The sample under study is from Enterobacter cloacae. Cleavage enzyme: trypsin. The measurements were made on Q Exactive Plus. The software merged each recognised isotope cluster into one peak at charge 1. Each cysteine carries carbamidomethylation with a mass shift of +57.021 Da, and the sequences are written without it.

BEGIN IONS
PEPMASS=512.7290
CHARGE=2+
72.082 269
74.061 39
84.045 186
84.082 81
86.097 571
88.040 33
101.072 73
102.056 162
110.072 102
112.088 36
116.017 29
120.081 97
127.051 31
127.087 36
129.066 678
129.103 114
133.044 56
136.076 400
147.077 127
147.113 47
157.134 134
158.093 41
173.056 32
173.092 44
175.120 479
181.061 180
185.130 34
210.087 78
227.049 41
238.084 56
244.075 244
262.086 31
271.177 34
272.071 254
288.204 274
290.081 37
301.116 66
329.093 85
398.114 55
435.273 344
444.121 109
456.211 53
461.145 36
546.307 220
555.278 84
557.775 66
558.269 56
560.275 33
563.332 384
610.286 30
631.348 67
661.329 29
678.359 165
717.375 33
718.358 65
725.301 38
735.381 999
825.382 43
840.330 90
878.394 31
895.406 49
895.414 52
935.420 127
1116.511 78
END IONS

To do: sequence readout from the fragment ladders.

The precursor ion (m/z 512.7290, charge 2+) has a neutral mass of 1023.443 Da.

y series from the C-terminal end, starting value H2O + H+ (19.018):
y1 175.120: +156.102 = R
y2 288.204: +113.084 = L/I
y3 435.273: +147.069 = F
y4 563.332: +128.059 = Q
y5 678.359: +115.027 = D
y6 735.381: +57.022 = G
y7 895.406: +160.025 = C(+57.02)
From the final y ion to the whole peptide (MH+): 129.04 = E

Matched to ECGDQFLR, 1023.444 Da calc. The masses do not tell L from I, so that choice is not read from the ladders.

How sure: secure, 99%
Assigned peaks:
| m/z | ion |
|---|---|
| 175.120 | y1 |
| 288.204 | y2 |
| 435.273 | y3 |
| 563.332 | y4 |
| 678.359 | y5 |
| 735.381 | y6 |
| 895.406 | y7 |
| 290.081 | b2 |
| 158.093 | y1-17 |
| 271.177 | y2-17 |
| 546.307 | y4-17 |
| 661.329 | y5-17 |
| 717.375 | y6-18 |
| 718.358 | y6-17 |
| 272.071 | b2-18 |
| 329.093 | b3-18 |
| 444.121 | b4-18 |
| 102.056 | a1 |
| 262.086 | a2 |
| 173.056 | int. GD |
| 301.116 | int. GDQ |
| 461.145 | int. CGDQ |
| 84.045 | imm(E-18) |
| 86.097 | imm(L/I) |
| 88.040 | imm(D) |
| 101.072 | imm(Q) |
| 112.088 | imm(R-17) |
| 120.081 | imm(F) |
| 133.044 | imm(C(cam)) |